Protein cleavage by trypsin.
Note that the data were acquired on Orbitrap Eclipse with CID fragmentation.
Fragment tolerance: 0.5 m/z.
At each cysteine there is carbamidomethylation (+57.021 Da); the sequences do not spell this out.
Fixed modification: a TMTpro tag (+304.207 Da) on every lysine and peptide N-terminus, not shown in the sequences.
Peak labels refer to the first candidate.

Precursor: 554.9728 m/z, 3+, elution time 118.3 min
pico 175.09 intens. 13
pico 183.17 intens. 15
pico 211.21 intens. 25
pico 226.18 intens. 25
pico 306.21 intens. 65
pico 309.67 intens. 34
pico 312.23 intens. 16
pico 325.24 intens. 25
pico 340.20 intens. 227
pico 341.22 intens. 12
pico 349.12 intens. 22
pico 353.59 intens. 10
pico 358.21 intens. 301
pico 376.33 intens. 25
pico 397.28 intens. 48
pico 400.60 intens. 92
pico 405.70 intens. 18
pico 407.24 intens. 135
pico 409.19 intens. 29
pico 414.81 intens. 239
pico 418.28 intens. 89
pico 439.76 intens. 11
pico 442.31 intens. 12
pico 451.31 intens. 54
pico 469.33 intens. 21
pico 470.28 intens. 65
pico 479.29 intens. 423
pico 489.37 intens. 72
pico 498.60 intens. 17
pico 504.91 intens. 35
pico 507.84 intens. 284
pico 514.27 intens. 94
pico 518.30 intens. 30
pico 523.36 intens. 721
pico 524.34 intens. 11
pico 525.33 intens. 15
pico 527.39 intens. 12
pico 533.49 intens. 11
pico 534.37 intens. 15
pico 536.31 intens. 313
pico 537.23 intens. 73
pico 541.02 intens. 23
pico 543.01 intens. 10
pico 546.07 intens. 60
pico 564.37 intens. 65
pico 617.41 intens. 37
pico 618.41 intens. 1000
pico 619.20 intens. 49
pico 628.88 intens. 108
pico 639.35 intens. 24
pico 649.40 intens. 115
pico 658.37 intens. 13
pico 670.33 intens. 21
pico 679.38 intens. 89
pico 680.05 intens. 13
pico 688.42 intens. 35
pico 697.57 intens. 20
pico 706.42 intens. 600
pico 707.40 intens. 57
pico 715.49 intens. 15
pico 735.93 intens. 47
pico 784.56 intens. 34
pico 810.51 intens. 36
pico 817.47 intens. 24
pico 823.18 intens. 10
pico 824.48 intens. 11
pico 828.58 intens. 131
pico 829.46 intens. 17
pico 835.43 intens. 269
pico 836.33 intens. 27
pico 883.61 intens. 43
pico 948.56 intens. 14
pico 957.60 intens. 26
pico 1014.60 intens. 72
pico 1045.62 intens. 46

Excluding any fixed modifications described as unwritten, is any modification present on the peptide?
No, there is none to report.

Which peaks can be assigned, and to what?
306.21	y2
325.24	y5++
358.21	b4++
376.33	b1
407.24	y3
414.81	b5++
418.28	y7++
470.28	b6-H2O++
479.29	b6++
489.37	b2
507.84	b7++
514.27	y9-H2O++
518.30	y4-H2O
523.36	y9++
536.31	y4
537.23	y4 isotope
564.37	b8++
618.41	b3
628.88	b9++
649.40	y5
679.38	b10++
688.42	y6-H2O
706.42	y6
707.40	y6 isotope
735.93	b11-H2O++
810.51	b5-H2O
817.47	y7-H2O
828.58	b5
829.46	b5 isotope
835.43	y7
836.33	y7 isotope
948.56	y8
957.60	b6
1014.60	b7
1045.62	y9

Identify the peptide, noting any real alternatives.
ALEPLEGLETMR 99%

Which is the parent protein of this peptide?
DNA-3-methyladenine glycosylase (MPG, P29372), residues 183 to 194.